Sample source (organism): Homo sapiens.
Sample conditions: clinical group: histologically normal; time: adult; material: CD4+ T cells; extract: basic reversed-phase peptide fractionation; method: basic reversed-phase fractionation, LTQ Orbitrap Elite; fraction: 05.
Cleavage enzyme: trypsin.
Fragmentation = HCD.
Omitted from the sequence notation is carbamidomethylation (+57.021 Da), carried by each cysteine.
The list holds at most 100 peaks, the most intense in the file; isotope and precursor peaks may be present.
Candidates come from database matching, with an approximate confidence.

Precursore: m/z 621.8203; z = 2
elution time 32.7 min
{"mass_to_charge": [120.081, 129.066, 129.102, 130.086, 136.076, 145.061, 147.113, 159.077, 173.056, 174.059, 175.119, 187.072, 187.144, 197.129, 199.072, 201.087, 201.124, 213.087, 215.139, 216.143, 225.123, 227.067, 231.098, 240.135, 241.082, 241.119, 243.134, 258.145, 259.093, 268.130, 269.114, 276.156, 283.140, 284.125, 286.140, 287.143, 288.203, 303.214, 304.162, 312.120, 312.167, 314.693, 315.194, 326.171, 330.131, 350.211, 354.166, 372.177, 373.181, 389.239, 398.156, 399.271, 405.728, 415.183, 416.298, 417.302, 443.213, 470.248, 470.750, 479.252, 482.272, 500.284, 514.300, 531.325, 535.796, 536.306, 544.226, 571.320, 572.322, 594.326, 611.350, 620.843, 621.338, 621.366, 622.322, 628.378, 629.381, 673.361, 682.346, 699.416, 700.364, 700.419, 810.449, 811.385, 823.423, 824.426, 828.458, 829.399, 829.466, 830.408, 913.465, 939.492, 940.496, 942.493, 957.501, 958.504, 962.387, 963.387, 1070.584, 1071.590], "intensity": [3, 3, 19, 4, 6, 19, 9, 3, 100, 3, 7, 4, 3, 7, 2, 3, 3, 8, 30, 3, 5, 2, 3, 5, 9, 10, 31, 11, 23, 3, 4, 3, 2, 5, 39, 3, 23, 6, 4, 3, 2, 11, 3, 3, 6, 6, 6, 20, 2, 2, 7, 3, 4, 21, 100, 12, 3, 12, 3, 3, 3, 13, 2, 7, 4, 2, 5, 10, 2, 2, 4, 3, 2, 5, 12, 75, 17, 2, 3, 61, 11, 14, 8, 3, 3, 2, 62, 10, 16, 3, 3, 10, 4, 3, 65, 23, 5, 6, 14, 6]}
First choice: (+43.01)-EIEEAPDIRK [99%]
Elemental formula: C52H87N15O20; Precursor error: +0.7 ppm; Bond coverage: 9 of 9; From protein: RNA polymerase II subunit A C-terminal domain phosphatase (CTDP1, Q9Y5B0); Location: 615-624; Taxon: Homo sapiens; Neutral mass: 1241.626 Da; Residues whose order the peaks leave open: none
Fragment assignments:
ion	m/z
b1	173.06
y3	416.30
y5	628.38
y8	957.50
y7	828.46
y6	699.42
b2	286.14
internal IE	243.13
internal IE-CO	215.14
y8+i	958.50
internal EE	259.09
b3	415.18
internal IEE	372.18
y1-H2O	129.10
a1	145.06
y5+i	629.38
y7+i	829.47
y6+i	700.42
y9	1070.58
y3+i	417.30
y8-H2O^2	470.25
a2	258.15
y5^2	314.69
y8-H2O	939.49
y1	147.11
internal EE-H2O	241.08
y7-H2O	810.45
internal PD	213.09
y4	531.33
internal IEE-H2O	354.17
y9+i	1071.59
y6^2	350.21
y2	303.21
internal EEA	330.13
b4	544.23
internal IE-H2O	225.12
internal APD	284.13
y5-NH3	611.35
y1-NH3	130.09
y8-H2O+i	940.50
y7-H2O^2	405.73
y9^2	535.80
internal EEA-H2O	312.12
internal EE-CO	231.10
internal PDIR	482.27
y3-NH3	399.27
internal PDI	326.17
b1+i	174.06
y5^2+i	315.19
y8-H2O^2+i	470.75
b2-H2O	268.13
internal IE-CO+i	216.14
y8^2	479.25
internal EA	201.09
b2+i	287.14
internal IEEA	443.21
y4-NH3	514.30
internal IEE+i	373.18